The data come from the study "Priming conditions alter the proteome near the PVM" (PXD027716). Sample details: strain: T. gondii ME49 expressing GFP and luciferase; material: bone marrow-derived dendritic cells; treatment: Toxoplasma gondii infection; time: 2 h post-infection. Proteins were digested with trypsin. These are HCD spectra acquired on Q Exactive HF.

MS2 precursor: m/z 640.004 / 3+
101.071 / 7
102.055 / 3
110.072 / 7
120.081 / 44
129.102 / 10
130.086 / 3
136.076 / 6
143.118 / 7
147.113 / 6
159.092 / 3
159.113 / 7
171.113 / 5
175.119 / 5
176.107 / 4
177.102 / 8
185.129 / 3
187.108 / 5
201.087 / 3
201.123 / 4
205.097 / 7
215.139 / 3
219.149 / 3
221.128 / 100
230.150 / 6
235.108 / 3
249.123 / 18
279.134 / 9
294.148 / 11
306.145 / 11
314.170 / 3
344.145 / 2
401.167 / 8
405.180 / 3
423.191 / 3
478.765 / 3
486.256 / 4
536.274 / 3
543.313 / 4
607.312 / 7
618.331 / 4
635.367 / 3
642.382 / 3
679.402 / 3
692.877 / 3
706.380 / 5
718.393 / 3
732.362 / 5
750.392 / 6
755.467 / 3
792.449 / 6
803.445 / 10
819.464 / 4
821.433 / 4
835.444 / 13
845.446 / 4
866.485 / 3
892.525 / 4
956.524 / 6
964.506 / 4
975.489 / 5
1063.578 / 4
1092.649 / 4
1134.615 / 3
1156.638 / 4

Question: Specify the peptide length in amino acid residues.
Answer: The peptide is 17 residues long.

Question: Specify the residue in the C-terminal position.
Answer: Residue: lysine (K).

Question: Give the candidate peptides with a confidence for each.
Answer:
1. TFGLDDISLHLVALEM[Oxidation]K: 0.99

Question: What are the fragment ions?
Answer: 102.055 is immonium E; 110.072 is immonium H; 120.081 is immonium F; 129.102 is y(1)-H2O; 130.086 is y(1)-NH3; 143.118 is int GL-CO; 147.113 is y(1); 171.113 is int GL; 177.102 is int FG-CO; 185.129 is int AL; 201.123 is int IS; 205.097 is int FG; 221.128 is a(2); 230.150 is y(2)-CH4SO; 249.123 is b(2); 294.148 is y(2); 306.145 is b(3); 314.170 is int ALE; 344.145 is int LDD; 401.167 is int GLDD; 405.180 is y(3)-H2O; 423.191 is y(3); 478.765 is y(8)++; 536.274 is y(4); 543.313 is y(5)-CH4SO; 607.312 is y(5); 635.367 is y(11)++; 642.382 is y(6)-CH4SO; 692.877 is y(12)++; 706.380 is y(6); 718.393 is y(13)-CH4SO++; 750.392 is y(13)++; 755.467 is y(7)-CH4SO; 803.445 is y(15)-CH4SO++; 819.464 is y(7); 835.444 is y(15)++; 892.525 is y(8)-CH4SO; 956.524 is y(8); 1156.638 is y(10)

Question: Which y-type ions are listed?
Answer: y1, y2, y3, y4, y5, y6, y7, y8, y10, y11, y12, y13 and y15.

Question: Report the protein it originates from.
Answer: Immunity-related GTPase family M protein 2 (Irgm2, A0A140LIF8), residues 298 to 314.